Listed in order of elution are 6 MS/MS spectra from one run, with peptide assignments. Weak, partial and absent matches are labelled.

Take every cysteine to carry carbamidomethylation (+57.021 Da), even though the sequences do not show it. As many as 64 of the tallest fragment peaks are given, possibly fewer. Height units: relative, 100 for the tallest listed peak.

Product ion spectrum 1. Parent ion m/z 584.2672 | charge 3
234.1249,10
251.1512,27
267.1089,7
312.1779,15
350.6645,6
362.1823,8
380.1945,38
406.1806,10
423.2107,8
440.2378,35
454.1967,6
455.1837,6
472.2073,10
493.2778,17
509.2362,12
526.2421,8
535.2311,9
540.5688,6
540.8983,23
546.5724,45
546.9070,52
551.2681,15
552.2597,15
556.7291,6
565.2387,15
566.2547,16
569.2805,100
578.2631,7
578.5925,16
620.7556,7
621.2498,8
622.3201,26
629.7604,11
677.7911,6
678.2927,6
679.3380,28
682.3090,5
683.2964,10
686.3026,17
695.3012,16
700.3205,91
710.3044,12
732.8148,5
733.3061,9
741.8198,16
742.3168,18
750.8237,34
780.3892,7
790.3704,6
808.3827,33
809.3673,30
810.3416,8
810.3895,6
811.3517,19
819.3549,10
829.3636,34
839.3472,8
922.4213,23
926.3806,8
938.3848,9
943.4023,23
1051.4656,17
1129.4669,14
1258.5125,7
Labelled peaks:
m/z 569.2805: y4
m/z 700.3205: y5
m/z 546.9070: y13+++ iso1
m/z 546.5724: y13+++
m/z 380.1945: b3
m/z 440.2378: y3
m/z 750.8237: y12++
m/z 829.3636: y6
m/z 808.3827: b7
m/z 679.3380: b6
m/z 251.1512: b2
m/z 622.3201: b5
m/z 922.4213: b8
m/z 943.4023: y7
m/z 811.3517: y6-H2O
m/z 742.3168: y12-NH3++
m/z 686.3026: y11++
m/z 1051.4656: b9
m/z 493.2778: b4
m/z 741.8198: y12-H2O++
m/z 578.5925: p-NH3+++
m/z 551.2681: y4-H2O
m/z 312.1779: y2
m/z 565.2387: y9++
m/z 1129.4669: y9
m/z 509.2362: internal HELE
m/z 629.7604: y10++
m/z 819.3549: y13++
m/z 472.2073: y7++
m/z 683.2964: y5-NH3
m/z 406.1806: y6-H2O++
m/z 926.3806: y7-NH3
m/z 423.2107: y3-NH3
m/z 621.2498: y10-NH3++
m/z 362.1823: b3-H2O
m/z 810.3416: y13-H2O++
m/z 526.2421: b9++
m/z 620.7556: y10-H2O++
m/z 578.2631: p-H2O+++
m/z 780.3892: a7
m/z 1258.5125: y10
m/z 267.1089: internal HE
m/z 678.2927: y11-NH3++ iso1
m/z 677.7911: y11-NH3++
m/z 556.7291: y9-NH3++
m/z 350.6645: y5++
m/z 790.3704: b7-H2O
m/z 682.3090: y5-H2O
Hits:
1. IHELEGENEMEQHR - 0.99
Modified residues: none | Calculated mass: 1749.7740 Da | Bonds covered: 12 of 13 | Precursor neutral mass: 1749.780 Da

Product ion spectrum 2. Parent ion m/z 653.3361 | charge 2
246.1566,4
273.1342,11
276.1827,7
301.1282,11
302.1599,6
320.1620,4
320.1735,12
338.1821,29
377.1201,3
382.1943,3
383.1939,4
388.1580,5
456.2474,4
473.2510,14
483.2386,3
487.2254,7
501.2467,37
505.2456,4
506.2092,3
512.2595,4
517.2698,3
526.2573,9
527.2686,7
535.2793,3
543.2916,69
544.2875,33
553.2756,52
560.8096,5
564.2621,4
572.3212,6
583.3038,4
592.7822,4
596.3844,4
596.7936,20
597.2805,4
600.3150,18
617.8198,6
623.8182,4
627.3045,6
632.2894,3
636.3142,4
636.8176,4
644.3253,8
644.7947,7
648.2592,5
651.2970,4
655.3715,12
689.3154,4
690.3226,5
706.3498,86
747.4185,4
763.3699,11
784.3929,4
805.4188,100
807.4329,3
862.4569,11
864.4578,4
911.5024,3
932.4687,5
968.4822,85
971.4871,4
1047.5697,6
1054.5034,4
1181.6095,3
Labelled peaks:
m/z 805.4188: y7
m/z 706.3498: y6
m/z 968.4822: y8
m/z 543.2916: y5
m/z 553.2756: y9++
m/z 501.2467: b4
m/z 338.1821: b3
m/z 596.7936: y10++
m/z 600.3150: b5
m/z 473.2510: a4
m/z 320.1735: b3-H2O
m/z 273.1342: internal HY-CO
m/z 301.1282: internal HY
m/z 763.3699: b6
m/z 526.2573: y5-NH3
m/z 644.3253: p-H2O++
m/z 572.3212: a5
m/z 246.1566: y2
m/z 689.3154: y6-NH3
m/z 382.1943: b6++
m/z 483.2386: b4-H2O
Hits:
1. LSHYVYPAEAR - 0.99
Modified residues: none | Calculated mass: 1304.6513 Da | Bonds covered: 7 of 10 | Precursor neutral mass: 1304.658 Da

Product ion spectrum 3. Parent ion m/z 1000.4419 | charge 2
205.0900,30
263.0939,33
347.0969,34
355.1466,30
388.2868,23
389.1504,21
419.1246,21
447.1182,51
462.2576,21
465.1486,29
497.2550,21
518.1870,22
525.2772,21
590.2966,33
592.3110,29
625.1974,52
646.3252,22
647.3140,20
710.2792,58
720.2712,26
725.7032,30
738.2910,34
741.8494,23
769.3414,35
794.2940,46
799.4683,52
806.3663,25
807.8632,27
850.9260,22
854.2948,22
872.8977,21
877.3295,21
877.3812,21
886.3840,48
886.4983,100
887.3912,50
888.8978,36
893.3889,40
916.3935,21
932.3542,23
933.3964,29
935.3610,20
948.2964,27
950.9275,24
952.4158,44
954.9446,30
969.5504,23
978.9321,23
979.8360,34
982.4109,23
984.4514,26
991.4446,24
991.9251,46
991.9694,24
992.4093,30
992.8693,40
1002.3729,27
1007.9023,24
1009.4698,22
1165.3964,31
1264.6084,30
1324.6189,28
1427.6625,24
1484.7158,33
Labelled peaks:
m/z 886.4983: y8
m/z 799.4683: y7
m/z 886.3840: y15++
m/z 991.9251: p-NH3++
m/z 720.2712: b6-H2O
m/z 806.3663: y14++
m/z 991.4446: p-H2O++
m/z 741.8494: y13++
m/z 969.5504: y9-H2O
m/z 388.2868: y3
m/z 518.1870: b4
m/z 389.1504: b3
m/z 877.3812: y15-H2O++
m/z 419.1246: internal ECE
Hits:
1. VECEGYDCTSPDAQIKK - 0.90
Modified residues: only the fixed ones | Calculated mass: 1998.8663 Da | Bonds covered: 6 of 16 | Precursor neutral mass: 1998.869 Da

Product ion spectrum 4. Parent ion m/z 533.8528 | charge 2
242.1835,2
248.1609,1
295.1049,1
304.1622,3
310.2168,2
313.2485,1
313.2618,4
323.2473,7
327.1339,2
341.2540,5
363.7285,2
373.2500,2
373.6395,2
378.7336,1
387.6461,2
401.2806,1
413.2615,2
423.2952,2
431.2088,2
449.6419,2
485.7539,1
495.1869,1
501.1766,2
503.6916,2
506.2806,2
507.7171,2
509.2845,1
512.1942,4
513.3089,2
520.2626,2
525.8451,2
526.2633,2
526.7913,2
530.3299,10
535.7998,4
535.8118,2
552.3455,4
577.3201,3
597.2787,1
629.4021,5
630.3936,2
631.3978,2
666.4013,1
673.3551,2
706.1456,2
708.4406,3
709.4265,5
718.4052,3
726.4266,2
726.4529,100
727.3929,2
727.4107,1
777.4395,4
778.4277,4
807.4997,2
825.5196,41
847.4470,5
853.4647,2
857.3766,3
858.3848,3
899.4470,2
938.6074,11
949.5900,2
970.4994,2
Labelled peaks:
m/z 726.4529: y6
m/z 825.5196: y7
m/z 938.6074: y8
m/z 530.3299: y4
m/z 323.2473: b3-H2O
m/z 341.2540: b3
m/z 629.4021: y5
m/z 709.4265: y6-NH3
m/z 313.2618: a3
m/z 304.1622: y2
m/z 708.4406: y6-H2O
m/z 513.3089: y4-NH3
m/z 242.1835: b2
m/z 363.7285: y6++
m/z 423.2952: internal PVLI
m/z 413.2615: y7++
m/z 807.4997: y7-H2O
Hits:
1. KIVPVLIER - 0.99
Modified residues: none | Calculated mass: 1065.6910 Da | Bonds covered: 6 of 8 | Precursor neutral mass: 1065.691 Da

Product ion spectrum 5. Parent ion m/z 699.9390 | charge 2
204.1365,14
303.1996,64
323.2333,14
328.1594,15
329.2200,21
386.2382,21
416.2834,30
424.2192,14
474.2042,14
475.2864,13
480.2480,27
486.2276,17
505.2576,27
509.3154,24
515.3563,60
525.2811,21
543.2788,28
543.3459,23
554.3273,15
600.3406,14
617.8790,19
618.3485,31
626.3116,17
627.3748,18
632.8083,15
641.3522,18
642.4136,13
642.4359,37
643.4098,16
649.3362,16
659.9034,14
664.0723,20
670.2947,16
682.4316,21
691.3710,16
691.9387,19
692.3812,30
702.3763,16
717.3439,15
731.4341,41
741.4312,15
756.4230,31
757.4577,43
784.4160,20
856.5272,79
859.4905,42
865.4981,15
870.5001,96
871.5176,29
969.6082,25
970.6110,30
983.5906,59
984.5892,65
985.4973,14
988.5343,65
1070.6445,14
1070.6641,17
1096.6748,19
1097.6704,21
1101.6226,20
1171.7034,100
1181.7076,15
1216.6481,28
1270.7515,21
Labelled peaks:
m/z 1171.7034: y11
m/z 870.5001: b8
m/z 856.5272: y8
m/z 984.5892: b9 iso1
m/z 303.1996: y3
m/z 515.3563: a5
m/z 983.5906: b9
m/z 757.4577: y7
m/z 416.2834: y4
m/z 970.6110: y9 iso1
m/z 969.6082: y9
m/z 543.3459: b5
m/z 329.2200: b3
m/z 1097.6704: b10 iso1
m/z 1270.7515: y12
m/z 1096.6748: b10
m/z 617.8790: b12-H2O++
m/z 627.3748: y12-NH3++
m/z 1070.6641: y10
m/z 643.4098: y6
m/z 328.1594: internal VNN
m/z 204.1365: y2
m/z 642.4136: b6
Hits:
1. KVTTLVNNIIVGK - 0.99
Modified residues: none | Calculated mass: 1397.8606 Da | Bonds covered: 11 of 12 | Precursor neutral mass: 1397.863 Da

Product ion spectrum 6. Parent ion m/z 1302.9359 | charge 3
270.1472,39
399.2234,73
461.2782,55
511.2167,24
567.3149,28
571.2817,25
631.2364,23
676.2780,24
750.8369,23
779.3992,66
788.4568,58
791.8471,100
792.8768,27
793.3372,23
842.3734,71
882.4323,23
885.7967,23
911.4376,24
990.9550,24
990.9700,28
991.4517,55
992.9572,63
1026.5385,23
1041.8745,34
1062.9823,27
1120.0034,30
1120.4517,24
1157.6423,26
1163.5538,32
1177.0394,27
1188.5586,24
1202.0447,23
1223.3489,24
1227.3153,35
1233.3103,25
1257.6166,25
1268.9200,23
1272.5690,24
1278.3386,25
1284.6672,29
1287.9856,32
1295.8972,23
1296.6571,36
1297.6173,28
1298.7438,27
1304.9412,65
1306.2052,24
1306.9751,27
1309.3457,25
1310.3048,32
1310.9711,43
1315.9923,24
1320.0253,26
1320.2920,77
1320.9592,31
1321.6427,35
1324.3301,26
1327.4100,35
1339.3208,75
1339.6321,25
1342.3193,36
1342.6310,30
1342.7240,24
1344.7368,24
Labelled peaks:
m/z 842.3734: y15++
m/z 779.3992: y6
m/z 788.4568: b7
m/z 461.2782: b4
m/z 1120.0034: y21++
m/z 990.9700: y18++
m/z 1062.9823: y20++
Hits:
1. YLLALDVSGSMSCGTINGSPSITPAIGSCAM[Oxidation]CMVTLR - 0.55
Precursor neutral mass: 3905.786 Da

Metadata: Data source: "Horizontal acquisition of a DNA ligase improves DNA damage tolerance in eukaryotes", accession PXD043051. Sample origin: Adineta vaga. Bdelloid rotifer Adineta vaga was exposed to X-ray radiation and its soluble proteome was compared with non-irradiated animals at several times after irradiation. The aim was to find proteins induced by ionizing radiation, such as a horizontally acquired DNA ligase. The sample: material: whole animal soluble protein extract. Enzyme used for proteolysis: trypsin. Instrument | timsTOF Pro.